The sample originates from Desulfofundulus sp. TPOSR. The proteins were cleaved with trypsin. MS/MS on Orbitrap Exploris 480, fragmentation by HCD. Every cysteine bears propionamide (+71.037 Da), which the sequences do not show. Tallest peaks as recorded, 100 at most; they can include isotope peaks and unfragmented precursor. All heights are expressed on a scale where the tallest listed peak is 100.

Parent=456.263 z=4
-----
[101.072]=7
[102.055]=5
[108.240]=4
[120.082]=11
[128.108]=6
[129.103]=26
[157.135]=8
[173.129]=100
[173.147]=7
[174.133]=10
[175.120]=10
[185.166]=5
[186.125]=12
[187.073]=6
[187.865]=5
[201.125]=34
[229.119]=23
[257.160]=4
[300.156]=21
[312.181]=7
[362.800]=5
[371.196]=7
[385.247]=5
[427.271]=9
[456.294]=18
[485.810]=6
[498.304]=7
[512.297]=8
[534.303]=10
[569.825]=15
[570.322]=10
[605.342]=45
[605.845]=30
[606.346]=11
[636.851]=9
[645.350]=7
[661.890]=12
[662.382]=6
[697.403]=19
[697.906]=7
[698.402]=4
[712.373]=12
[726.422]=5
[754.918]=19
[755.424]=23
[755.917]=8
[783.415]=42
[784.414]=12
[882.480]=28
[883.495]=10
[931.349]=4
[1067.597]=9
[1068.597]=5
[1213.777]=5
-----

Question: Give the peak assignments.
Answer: 175.120 y1 | 312.181 y2 | 512.297 y4 | 712.373 y6 | 783.415 y7 | 882.480 y8 | 1067.597 y10 | 534.303 y10^2 | 569.825 y11^2 | 605.342 y12^2 | 661.890 y13^2 | 697.403 y14^2 | 754.918 y15^2 | 201.125 b2 | 755.424 b8 | 173.129 a2 | 186.125 int GK | 187.073 int DA | 229.119 int ID | 300.156 int IDA | 371.196 int DAIA | 102.055 E immonium | 174.133 a2 13C | 570.322 y11^2 13C | 605.845 y12^2 13C | 606.346 y12^2 13C2 | 697.906 y14^2 13C | 698.402 y14^2 13C2 | 784.414 y7 13C | 1068.597 y10 13C

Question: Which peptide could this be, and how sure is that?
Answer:
- TVIDAIAAGKVAAESIHR (0.99)

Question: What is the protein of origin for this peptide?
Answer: FAD-dependent oxidoreductase (GFC01_04355, A0A6N7IQQ7, Desulfofundulus thermobenzoicus), residues 537 to 554 (not unique: other genes encoding it, 1).